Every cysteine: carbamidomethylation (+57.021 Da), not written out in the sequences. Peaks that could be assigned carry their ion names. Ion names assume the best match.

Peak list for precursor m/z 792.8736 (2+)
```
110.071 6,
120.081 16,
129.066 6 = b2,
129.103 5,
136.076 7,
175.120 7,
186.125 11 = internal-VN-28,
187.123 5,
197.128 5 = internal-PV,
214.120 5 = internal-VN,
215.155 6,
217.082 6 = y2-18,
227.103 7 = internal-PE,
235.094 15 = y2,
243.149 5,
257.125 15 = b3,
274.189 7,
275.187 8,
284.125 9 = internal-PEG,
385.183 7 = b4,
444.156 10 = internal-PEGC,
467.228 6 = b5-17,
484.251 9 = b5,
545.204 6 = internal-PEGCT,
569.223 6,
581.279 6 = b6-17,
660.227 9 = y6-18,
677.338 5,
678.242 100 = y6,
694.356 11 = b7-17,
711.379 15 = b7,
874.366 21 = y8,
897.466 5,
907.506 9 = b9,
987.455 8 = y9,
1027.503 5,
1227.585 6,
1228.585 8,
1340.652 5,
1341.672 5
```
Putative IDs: {"GAQQVNLPVPEGCTD": 0.99}
Modifications: only the fixed ones
Elemental formula: C65H105N19O25S
Theoretical neutral mass: 1583.7250 Da
Matched intensity: 72%
Protein: Ribulose bisphosphate carboxylase/oxygenase activase, chloroplastic (RCA, P10896)
Observed mass: 1583.733 Da

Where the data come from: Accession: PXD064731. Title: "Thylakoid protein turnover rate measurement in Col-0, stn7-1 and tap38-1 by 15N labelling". The biological material was derived from Arabidopsis thaliana. The sample: strain: Col-0; genotype: wild type; treatment: 15N metabolic labelling. Proteolytic enzyme: trypsin. Instrument: Orbitrap Exploris 240 (fragmentation by HCD).